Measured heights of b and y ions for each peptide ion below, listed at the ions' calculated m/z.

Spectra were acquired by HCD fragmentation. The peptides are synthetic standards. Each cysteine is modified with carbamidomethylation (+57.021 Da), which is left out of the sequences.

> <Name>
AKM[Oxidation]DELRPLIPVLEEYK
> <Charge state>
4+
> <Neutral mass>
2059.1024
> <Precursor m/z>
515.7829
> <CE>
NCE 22
  310.176 (20) y2
  341.176 (50) y5++
  427.573 (60) b11+++
  439.237 (360) y7++
  535.787 (280) b9++
  568.261 (110) y4
  592.329 (999) b10++
  640.855 (40) b11++
  681.345 (290) y5
  690.389 (220) b12++
  746.931 (20) b13++
  780.414 (50) y6
  877.467 (80) y7
END

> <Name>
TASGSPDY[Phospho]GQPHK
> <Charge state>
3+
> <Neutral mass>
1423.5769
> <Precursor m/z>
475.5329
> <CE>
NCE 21
  173.092 (260) b2
  260.124 (20) b3
  381.224 (50) y3
  405.171 (20) y6++
  511.211 (300) y8++
  554.727 (70) y9++
  566.305 (10) y5
  583.237 (110) y10++
  626.753 (999) y11++
  662.272 (90) y12++
  809.334 (10) y6
  1021.414 (30) y8
END

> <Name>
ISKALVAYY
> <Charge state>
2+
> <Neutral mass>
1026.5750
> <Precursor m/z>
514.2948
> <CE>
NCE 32
  182.081 (999) y1
  201.123 (40) b2
  329.218 (30) b3
  342.226 (10) b7++
  345.145 (420) y2
  400.255 (140) b4
  416.182 (10) y3
  513.340 (90) b5
  612.408 (150) b6
  683.445 (450) b7
  827.466 (50) y7
  846.508 (90) b8
  914.498 (90) y8
END